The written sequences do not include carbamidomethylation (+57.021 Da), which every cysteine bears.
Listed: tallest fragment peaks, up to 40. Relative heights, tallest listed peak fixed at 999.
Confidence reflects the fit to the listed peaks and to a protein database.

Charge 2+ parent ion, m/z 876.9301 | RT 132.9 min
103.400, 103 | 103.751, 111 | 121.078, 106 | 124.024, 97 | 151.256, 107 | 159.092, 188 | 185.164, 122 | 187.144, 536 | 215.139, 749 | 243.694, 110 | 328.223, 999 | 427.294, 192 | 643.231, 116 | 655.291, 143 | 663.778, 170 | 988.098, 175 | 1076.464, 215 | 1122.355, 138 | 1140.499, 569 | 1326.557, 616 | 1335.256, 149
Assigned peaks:
* 159.092 = Imm-W
* 187.144 = a2+
* 215.139 = b2+
* 328.223 = b3+
* 427.294 = b4+
* 663.778 = y13++
* 1140.499 = y12+
* 1326.557 = y13+
What it could be:
- TILVWGDTAEM(ox)AGGTSK (0.90)
PTMs: oxidation on M11 | Chemical formula: C75H121N19O27S | Share of listed intensity explained: 70% | Taxon: Physcomitrium patens

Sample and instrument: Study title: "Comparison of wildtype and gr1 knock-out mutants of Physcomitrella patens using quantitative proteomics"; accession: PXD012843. Sample organism: Physcomitrium patens. The study asks how loss of the plastid/mitochondrial glutathione reductase GR1 affects the moss proteome and redox balance. Wild-type background (redox sensor line) and gr1 knockout protonema were metabolically labelled with 15N and mixed, under low light or after 1 h of high light, with one label swap per light condition. Sample details: material: protonema; treatment: low light; mixed genotypes: wild type background (plastid roGFP2 sensor line) and gr1 knockout. The proteins had been digested by trypsin. Fragment spectra were generated by HCD and measured on Q Exactive.